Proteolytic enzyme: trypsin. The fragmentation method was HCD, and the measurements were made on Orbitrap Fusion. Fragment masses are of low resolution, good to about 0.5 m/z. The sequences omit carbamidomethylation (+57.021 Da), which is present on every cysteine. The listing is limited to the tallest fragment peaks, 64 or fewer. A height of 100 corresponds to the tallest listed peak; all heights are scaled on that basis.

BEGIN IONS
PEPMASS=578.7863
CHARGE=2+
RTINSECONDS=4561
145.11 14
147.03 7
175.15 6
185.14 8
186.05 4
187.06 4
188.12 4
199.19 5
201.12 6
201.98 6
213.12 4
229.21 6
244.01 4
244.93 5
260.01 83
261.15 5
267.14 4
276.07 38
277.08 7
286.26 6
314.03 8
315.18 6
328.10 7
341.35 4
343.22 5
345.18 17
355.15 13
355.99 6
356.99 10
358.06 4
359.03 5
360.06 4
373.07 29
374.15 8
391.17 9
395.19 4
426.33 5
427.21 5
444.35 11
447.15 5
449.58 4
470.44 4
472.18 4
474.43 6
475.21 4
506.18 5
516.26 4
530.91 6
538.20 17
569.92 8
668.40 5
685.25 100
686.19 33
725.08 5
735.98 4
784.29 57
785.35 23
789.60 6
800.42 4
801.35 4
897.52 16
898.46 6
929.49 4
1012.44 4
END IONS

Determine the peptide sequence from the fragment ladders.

The precursor at m/z 578.7863 with charge 2+ has a neutral mass of 1155.558 Da.

Take water plus a proton (19.018) as the start and read the y series from the C-terminus:
y1 175.15: +156.13 = R
y2 276.07: +100.92 = T
y3 391.17: +115.10 = D
y4 538.20: +147.03 = F
y5 685.25: +147.05 = F
y6 784.29: +99.04 = V
y7 897.52: +113.23 = L/I
y8 1012.44: +114.92 = D
Gap from the last y ion to MH+: 144.13 = perhaps G + S (order unknown)

We read the b series from the N-terminus, starting from a proton (1.007):
b2 145.11: +144.10 = perhaps G + S (order unknown)
b3 260.01: +114.90 = D
b4 373.07: +113.06 = L/I
b5 472.18: +99.11 = V

So far the sequence reads <144.10>DLVFFDTR, with masses in place of the unread parts. Leu and Ile weigh the same, so both are written L.

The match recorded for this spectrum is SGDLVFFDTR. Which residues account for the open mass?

144.10 Da is SG, whose residues add up to 144.053.
Total: 1155.556 Da calculated, 1155.558 Da from the precursor.

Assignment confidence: 99%
Assigned peaks:
m/z 175.15: y1 +R
m/z 276.07: y2 +T
m/z 391.17: y3 +D
m/z 538.20: y4 +F
m/z 685.25: y5 +F
m/z 784.29: y6 +V
m/z 897.52: y7 +L
m/z 1012.44: y8 +D
m/z 145.11: b2 +SG
m/z 260.01: b3 +D
m/z 373.07: b4 +L
m/z 472.18: b5 +V
m/z 355.15: b4-H2O
m/z 345.18: a4
m/z 686.19: y5 13C
m/z 785.35: y6 13C
m/z 898.46: y7 13C